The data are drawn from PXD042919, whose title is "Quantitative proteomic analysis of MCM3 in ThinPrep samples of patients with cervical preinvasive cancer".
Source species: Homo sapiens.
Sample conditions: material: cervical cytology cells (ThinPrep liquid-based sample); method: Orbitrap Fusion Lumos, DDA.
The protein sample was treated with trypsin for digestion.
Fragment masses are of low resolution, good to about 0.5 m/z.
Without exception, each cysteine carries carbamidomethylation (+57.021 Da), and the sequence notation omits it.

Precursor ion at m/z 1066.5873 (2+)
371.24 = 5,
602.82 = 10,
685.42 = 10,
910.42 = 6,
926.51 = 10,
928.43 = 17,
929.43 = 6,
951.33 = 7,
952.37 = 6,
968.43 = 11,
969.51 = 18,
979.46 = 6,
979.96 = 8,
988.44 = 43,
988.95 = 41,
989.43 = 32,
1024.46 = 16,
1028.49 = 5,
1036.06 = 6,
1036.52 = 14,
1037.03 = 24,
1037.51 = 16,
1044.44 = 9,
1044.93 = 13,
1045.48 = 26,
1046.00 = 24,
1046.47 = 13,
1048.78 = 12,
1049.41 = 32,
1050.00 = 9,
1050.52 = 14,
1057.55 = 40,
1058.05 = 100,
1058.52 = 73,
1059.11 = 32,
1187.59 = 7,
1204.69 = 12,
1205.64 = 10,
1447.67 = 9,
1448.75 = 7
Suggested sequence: KGTVVAEKDRPHEGTRPVR
ID confidence: fairly confident, 90%
Molecular formula: C90H154N32O28 | Precursor mass error: -0.5 ppm | Bonds covered: 5 of 18 | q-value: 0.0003 | Source protein: Coronin-1A (CORO1A, P31146) | Protein positions: 207-225 | Order taken from the database: K1-D9, H12-R16, P17-V18
Annotated peaks:
1058.52 → precursor-NH3^2
1057.55 → precursor-H2O^2
928.43 → b9
1048.78 → y9
1204.69 → y10
685.42 → b7 or y6
1205.64 → y10 M+1
602.82 → y10^2
1447.67 → y12 or b13
951.33 → y8
1187.59 → y10-NH3
929.43 → b9 M+1
910.42 → b9-H2O
979.46 → b18^2
371.24 → y3